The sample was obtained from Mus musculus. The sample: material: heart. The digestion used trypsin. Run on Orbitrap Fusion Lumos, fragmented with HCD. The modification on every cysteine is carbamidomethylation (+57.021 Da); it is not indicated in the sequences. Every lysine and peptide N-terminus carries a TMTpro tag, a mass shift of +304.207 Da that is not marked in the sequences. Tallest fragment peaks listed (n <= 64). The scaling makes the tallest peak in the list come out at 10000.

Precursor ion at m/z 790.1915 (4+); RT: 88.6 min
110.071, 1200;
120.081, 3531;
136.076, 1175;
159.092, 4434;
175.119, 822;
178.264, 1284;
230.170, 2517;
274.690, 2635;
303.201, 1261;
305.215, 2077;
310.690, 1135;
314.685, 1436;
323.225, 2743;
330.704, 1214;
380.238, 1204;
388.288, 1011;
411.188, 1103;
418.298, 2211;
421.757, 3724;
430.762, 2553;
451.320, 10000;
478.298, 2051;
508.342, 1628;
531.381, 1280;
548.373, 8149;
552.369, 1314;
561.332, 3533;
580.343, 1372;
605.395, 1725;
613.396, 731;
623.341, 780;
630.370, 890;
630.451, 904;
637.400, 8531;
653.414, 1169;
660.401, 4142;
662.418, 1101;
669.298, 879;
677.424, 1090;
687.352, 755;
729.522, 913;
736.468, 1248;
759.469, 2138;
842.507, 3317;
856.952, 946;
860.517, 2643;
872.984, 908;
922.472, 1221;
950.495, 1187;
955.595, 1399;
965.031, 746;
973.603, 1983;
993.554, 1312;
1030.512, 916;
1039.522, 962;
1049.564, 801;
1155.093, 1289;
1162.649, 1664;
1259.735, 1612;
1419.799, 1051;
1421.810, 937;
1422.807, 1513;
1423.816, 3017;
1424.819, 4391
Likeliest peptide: AGQVVTIWASGAGATHSPPTDLVWK
Match confidence: 90%
Alternative assignments: -
PTMs: only the fixed ones
Theoretical neutral mass: 3156.7217 Da
Mass error: +4.8 ppm
Organism: Mus musculus
Precursor neutral mass: 3156.737 Da
Order taken from the database: A1-Q3, W8-S17, P18-D21
Matched peaks:
451.320 y1
637.400 y2
159.092 imm W
660.401 b4
561.332 b3
842.507 b6-18
860.517 b6
759.469 b5
305.215 cleaved tag
973.603 b7
1259.735 y8
955.595 b7-18
1155.093 b21(2+)
736.468 y3
110.071 imm H
310.690 y2-17(2+)
411.188 int(PPTD)
630.370 y8(2+)
623.341 int(PPTDLV)